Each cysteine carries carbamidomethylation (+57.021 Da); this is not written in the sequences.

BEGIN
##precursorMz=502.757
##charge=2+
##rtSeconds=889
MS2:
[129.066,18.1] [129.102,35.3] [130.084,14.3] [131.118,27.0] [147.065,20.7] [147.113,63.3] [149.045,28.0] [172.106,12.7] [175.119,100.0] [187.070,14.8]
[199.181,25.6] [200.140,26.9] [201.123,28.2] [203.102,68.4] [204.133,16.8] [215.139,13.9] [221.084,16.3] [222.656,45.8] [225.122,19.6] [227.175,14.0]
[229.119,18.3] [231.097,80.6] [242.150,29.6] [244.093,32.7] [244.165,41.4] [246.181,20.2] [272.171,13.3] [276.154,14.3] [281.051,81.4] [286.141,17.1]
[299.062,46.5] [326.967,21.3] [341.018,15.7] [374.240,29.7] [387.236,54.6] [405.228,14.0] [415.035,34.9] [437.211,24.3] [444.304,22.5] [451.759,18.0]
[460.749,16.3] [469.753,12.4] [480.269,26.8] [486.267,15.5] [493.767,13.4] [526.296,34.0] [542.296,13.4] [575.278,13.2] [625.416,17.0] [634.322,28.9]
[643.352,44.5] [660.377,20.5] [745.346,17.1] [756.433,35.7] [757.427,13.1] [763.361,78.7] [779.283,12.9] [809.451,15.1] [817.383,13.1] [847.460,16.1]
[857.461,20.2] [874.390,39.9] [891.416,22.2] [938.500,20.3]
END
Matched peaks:
| m/z | ion |
|---|---|
| 147.113 | y1+ +K |
| 246.181 | y2+ +V |
| 374.240 | y4+ +GA |
| 634.322 | y6+ +ME |
| 763.361 | y7+ +E |
| 891.416 | y8+ +Q |
| 242.150 | b2+ +LQ |
| 129.102 | y1-H2O+ |
| 130.084 | y1-NH3+ |
| 745.346 | y7-H2O+ |
| 874.390 | y8-NH3+ |
| 437.211 | y8-H2O++ |
| 225.122 | b2-NH3+ |
Proposed peptides:
- LQEMEGAVK [99%]
Elemental formula: C42H73N11O15S
Protein: Myosin-11 (MYH11, A0A3Q1LWN6)
Protein positions: 1808-1816
Taxon: Bos taurus
Order not shown by the fragments: M4-E5, G6-A7

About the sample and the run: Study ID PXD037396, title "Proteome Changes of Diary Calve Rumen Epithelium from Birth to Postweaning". Sample: Bos taurus. Conditions of this sample: strain: Holstein; material: rumen epithelium. Digestion protease: trypsin. How were the spectra acquired? On Q Exactive HF, using HCD.